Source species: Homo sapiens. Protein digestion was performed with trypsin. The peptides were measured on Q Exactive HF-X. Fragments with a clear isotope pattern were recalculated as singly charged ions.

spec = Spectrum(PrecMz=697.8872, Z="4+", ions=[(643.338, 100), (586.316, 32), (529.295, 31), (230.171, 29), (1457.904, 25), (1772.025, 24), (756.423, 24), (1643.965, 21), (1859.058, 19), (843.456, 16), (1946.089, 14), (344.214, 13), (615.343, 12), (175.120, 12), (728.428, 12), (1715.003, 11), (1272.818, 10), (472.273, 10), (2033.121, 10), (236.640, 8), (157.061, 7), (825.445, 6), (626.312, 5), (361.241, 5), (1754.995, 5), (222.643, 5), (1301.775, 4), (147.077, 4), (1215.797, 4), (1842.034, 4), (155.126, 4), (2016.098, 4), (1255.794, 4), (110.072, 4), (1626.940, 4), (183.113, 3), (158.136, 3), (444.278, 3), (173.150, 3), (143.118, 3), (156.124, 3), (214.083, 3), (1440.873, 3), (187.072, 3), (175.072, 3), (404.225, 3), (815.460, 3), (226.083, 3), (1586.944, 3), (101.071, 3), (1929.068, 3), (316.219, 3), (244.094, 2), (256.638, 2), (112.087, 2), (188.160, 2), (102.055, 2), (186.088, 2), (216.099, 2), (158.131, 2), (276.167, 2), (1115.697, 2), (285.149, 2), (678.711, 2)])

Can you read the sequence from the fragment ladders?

The neutral mass of the precursor (m/z 697.8872, 4+) is 2787.520 Da.

y ladder (C-terminus first), start = water + proton (19.018):
y1 175.120: +156.102 = R
y2 276.167: +101.047 = T
y3 404.225: +128.058 = Q
y? 1215.797: +811.572 = residues not identified by this step
y? 1272.818: +57.021 = G
y? 1457.904: +185.086 = a gap that could be A + N, or G + Q
y? 1586.944: +129.040 = E
y? 1643.965: +57.021 = G
y? 1715.003: +71.038 = A
y? 1772.025: +57.022 = G
y? 1859.058: +87.033 = S
y? 1946.089: +87.031 = S
y? 2033.121: +87.032 = S
Between the last y ion and the whole peptide (MH+): 755.41 = residues not identified by this step

b ladder, read from the N-terminal end, beginning with a proton (1.007):
b1 344.214: +343.207 = N with the terminal +229.16
b2 472.273: +128.059 = Q
b3 529.295: +57.022 = G
b4 586.316: +57.021 = G
b5 643.338: +57.022 = G
b6 756.423: +113.085 = L/I
b7 843.456: +87.033 = S

These steps get as far as [+229.1629]-NQGGGLSSSGAGE[185.086]G[811.572]QTR, leaving the gaps open. I and L are not distinguished.

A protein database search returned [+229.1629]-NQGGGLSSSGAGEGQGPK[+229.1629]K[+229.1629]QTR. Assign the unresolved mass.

- GQ: calculated 185.080, observed 185.086
- PK[+229.1629]K[+229.1629]: calculated 811.569, observed 811.572
The peptide's calculated mass is 2787.520 Da.

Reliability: 99%
Peak labels: 101.071 is imm. Q, 102.055 is imm. E, 112.087 is imm. R-NH3, 147.077 is int(SS-CO), 157.061 is int(SS-H2O), 175.072 is int(SS), 175.120 is y1, 186.088 is int(QG), 187.072 is int(GE), 216.099 is int(SGA), 226.083 is int(GEG-H2O), 230.171 is tag ion, 244.094 is int(GEG), 276.167 is y2, 316.219 is a1, 344.214 is b1, 404.225 is y3, 444.278 is a2, 472.273 is b2, 529.295 is b3, 586.316 is b4, 615.343 is a5, 626.312 is b5-NH3, 643.338 is b5, 728.428 is a6, 756.423 is b6, 815.460 is a7, 825.445 is b7-H2O, 843.456 is b7, 1215.797 is y6, 1255.794 is y7-NH3, 1272.818 is y7, 1440.873 is y9-NH3, 1457.904 is y9, 1586.944 is y10, 1626.940 is y11-NH3, 1643.965 is y11, 1715.003 is y12, 1754.995 is y13-NH3, 1772.025 is y13, 1842.034 is y14-NH3, 1859.058 is y14, 1929.068 is y15-NH3, 1946.089 is y15, 2016.098 is y16-NH3, 2033.121 is y16